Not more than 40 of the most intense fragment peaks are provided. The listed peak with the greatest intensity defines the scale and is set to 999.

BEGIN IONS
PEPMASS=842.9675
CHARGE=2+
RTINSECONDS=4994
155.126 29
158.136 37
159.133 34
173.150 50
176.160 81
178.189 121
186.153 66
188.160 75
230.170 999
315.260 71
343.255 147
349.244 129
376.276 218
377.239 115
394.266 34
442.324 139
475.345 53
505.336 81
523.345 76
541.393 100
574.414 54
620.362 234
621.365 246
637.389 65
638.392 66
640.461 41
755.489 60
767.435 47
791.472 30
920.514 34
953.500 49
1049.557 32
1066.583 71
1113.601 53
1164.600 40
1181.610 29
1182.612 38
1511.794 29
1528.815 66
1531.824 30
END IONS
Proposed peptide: FK[TMT6plex]DLGEENFK[TMT6plex] (prob. 0.99)
Chemical formula: C72[13C]8H123N15[15N]2O22
Precursor error: -2.0 ppm
From protein: Albumin (ALB, P02768)
Taxon: Homo sapiens
Precursor neutral mass: 1683.920 Da
Order taken from the database: F1-K2, L4-E7
Identified fragments: 230.170 is whole tag, 376.276 is y1, 505.336 is b2, 523.345 is y2, 620.362 is b3, 637.389 is y3

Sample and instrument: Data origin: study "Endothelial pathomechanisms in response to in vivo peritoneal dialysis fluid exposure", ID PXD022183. The material is from Homo sapiens. Micro-dissected arteriolar rings lysed in urea/thiourea/CHAPS buffer, FASP tryptic digestion, TMT 10-plex labelling, pooled, high-pH reverse-phase offline fractionation, low-pH nano-LC-MS/MS with data-dependent top-15 HCD on Orbitrap. Protein digestion was performed with trypsin. Setup: Q Exactive, HCD.